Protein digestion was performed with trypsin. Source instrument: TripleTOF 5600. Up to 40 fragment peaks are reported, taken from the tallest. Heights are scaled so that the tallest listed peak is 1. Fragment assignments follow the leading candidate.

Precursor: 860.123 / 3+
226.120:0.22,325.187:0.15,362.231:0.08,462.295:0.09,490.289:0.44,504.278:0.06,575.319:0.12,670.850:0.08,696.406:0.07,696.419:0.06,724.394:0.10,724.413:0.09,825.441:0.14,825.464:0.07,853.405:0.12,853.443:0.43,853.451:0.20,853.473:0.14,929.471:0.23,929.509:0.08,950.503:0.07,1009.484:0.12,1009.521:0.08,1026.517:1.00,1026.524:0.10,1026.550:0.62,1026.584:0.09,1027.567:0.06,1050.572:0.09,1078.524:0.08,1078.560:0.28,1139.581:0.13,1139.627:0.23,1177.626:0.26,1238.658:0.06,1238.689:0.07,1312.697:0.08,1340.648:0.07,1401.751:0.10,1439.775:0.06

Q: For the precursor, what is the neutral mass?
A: Applying (m/z − 1.00728) × 3 yields 2577.347 Da.

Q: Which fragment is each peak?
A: 504.278 y4, 929.471 y8, 1026.524 y9, 1139.627 y10, 1238.689 y11, 1401.751 y12, 362.231 b1, 490.289 b2, 724.413 b4, 853.443 b5, 950.503 b6, 1078.560 b7, 1177.626 b8, 670.850 b9++, 1439.775 b10, 825.441 b12++, 1009.484 y9-NH3, 462.295 a2, 696.406 a4, 1050.572 a7, 226.120 QP internal, 325.187 PQV internal

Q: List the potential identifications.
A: [iTRAQ8plex]-GQPHEPQVYVLPPAQEELSR (confidence 0.99)

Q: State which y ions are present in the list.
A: y4, y8, y9, y10, y11 and y12.

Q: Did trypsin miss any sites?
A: The peptide contains none.

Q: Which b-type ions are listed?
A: b1, b2, b4, b5, b6, b7, b8, b9, b10 and b12.